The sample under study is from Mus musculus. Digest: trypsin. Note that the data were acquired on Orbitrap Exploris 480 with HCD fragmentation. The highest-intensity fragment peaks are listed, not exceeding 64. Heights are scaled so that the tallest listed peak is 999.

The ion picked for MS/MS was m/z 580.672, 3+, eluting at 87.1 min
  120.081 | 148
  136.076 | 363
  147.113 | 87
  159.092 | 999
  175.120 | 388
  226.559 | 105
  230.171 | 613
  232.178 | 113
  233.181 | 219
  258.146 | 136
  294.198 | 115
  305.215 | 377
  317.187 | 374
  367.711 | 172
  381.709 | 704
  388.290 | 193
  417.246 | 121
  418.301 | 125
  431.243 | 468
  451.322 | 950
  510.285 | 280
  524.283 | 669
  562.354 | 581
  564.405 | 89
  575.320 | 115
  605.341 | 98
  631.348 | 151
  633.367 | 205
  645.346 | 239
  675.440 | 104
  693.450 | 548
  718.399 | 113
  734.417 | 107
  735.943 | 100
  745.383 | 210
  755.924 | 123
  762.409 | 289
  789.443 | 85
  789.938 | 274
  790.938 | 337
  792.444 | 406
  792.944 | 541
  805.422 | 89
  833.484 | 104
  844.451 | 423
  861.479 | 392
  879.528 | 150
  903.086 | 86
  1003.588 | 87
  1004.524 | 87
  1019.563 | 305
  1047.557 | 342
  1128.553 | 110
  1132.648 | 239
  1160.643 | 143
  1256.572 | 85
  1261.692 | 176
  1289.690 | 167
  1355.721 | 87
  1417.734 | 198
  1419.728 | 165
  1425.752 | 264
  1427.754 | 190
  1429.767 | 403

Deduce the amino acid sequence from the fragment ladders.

The precursor m/z of 580.672 at charge 3+ translates to a neutral mass of 1738.994 Da.

y series, C-terminal residue first, counted from water plus a proton (19.018):
y1 451.322: +432.304 = K(+304.21)
y3 693.450: +242.128 = a gap (could be E + L/I, in either order)
y4 879.528: +186.078 = W
Step from the final y ion to the whole peptide (MH+): 860.47 = unidentified residues

From the N-terminus, the b series, with one proton (1.007) as its origin:
b 633.367: +632.360 = unidentified residues
b 762.409: +129.042 = E
b 861.479: +99.070 = V
b 1047.557: +186.078 = W
b 1160.643: +113.086 = L/I
b 1289.690: +129.047 = E
What remains between the final b ion and the whole peptide (MH+, less water)? 432.30 = K(+304.21)

These singly charged ions give only part of the sequence: [gap 632.360]EVWLEK(+304.21). Mass does not tell L from I, so L stands for either.

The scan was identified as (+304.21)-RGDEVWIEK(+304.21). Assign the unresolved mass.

632.360 Da is (+304.21)-RGD, whose residues add up to 632.357.
Peptide mass: 1738.986 Da (calculated).

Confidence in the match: 99%
Peak identities:
- Imm-W, 159.09
- cleaved tag, 305.22
- b3++, 317.19
- b4++, 381.71
- b5++, 431.24
- y1, 451.32
- b6++, 524.28
- y2-H2O, 562.35
- y8-H2O++, 631.35
- b3, 633.37
- b8++, 645.35
- y3-H2O, 675.44
- y3, 693.45
- a4, 734.42
- b4-NH3, 745.38
- b4, 762.41
- a5, 833.48
- b5-NH3, 844.45
- b5, 861.48
- y4, 879.53
- a6, 1019.56
- b6, 1047.56
- a7, 1132.65
- b7, 1160.64
- y8-H2O, 1261.69
- b8, 1289.69